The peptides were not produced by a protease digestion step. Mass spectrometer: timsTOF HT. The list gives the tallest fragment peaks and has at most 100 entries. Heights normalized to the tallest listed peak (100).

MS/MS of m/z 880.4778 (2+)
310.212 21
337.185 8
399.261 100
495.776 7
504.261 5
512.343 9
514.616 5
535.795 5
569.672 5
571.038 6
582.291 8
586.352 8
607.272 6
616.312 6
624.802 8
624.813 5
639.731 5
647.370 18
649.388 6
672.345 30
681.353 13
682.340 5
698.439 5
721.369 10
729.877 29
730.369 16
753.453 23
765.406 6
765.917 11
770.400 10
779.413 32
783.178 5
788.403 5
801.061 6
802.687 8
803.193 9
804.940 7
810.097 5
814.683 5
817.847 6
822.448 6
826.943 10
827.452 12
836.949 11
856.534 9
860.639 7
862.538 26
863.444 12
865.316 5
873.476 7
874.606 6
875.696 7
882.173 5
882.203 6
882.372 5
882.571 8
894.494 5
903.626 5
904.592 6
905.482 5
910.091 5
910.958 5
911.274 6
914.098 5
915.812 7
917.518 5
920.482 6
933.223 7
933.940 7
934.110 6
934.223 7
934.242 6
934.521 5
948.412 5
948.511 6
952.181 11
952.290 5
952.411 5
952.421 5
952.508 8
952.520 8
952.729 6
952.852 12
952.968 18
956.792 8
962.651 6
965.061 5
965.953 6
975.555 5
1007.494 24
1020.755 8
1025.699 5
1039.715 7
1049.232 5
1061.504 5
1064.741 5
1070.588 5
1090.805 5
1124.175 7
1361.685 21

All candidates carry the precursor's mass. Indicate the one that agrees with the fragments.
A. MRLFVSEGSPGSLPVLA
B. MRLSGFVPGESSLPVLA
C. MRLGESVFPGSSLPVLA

Chosen: A (MRLFVSEGSPGSLPVLA). b and y ions matched: 13 for A, 7 for B and 8 for C.

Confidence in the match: 0.99
What each peak is:
310.212	int LPV
399.261	y4
504.261	b9²⁺
512.343	y5
624.802	b12²⁺
647.370	b5
672.345	b13-H2O²⁺
681.353	b13²⁺
721.369	b14-NH3²⁺
729.877	b14²⁺
753.453	y8
770.400	b15-H2O²⁺
779.413	b15²⁺
826.943	b16-H2O²⁺
827.452	b16-NH3²⁺
863.444	b7
920.482	b8
1007.494	b9
1361.685	b13